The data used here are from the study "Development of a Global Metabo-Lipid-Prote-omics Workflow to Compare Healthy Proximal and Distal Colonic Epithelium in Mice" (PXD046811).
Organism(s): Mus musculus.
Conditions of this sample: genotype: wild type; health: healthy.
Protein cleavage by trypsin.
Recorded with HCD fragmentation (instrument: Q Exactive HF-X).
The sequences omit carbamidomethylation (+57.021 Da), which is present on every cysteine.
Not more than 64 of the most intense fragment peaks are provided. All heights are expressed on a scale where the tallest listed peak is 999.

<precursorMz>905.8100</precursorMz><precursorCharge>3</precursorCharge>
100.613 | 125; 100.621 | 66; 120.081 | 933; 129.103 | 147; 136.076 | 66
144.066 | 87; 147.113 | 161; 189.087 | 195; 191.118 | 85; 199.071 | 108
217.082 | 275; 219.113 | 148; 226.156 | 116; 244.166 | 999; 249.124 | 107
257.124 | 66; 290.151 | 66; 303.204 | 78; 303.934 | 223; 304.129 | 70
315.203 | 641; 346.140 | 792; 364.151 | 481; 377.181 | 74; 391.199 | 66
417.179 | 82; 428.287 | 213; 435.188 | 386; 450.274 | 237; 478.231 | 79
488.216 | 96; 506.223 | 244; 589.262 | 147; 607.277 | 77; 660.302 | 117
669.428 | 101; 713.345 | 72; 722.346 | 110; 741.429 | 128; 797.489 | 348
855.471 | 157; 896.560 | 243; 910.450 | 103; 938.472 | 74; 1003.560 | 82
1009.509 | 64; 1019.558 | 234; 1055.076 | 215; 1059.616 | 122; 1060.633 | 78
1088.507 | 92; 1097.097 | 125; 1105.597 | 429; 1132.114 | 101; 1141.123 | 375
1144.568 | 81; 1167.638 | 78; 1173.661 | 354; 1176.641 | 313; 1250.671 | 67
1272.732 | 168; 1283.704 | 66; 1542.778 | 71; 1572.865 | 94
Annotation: y1 at 147.113, y2 at 244.166, y3 at 315.203, y4 at 428.287, y6 at 669.428, y7 at 797.489, y8 at 896.560, y9 at 1059.616, y10 at 1173.661, y11 at 1272.732, y14 at 1572.865, y15^2+ at 855.471, y18^2+ at 1019.558, y19^2+ at 1055.076, y20^2+ at 1105.597, y21^2+ at 1141.123, y22^2+ at 1176.641, b2 at 217.082, b3 at 364.151, b4 at 435.188, b5 at 506.223, b6 at 607.277, b14^2+ at 722.346, b21^2+ at 1144.568, y1-18 at 129.103, y2-18 at 226.156, y20-17^2+ at 1097.097, y21-18^2+ at 1132.114, y22-18^2+ at 1167.638, b2-18 at 199.071, b3-18 at 346.140, b4-18 at 417.179, b5-18 at 488.216, b6-18 at 589.262, b7-18 at 660.302, b14-18^2+ at 713.345, a2 at 189.087, a5 at 478.231, internal-FA-28 at 191.118, internal-FA at 219.113, internal-TF at 249.124, internal-QQ at 257.124, internal-FAA at 290.151, internal-VNY at 377.181, internal-YVQ at 391.199, imm. F at 120.081, imm. Y at 136.076
Putative peptide: DTFAATASQLHSNVVNYVQQILAPK 99%
Molecular formula: C121H191N33O38
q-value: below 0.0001
Protein: Aminopeptidase B (Rnpep, Q8VCT3)
Residues: 624-648
Protein's organism: Mus musculus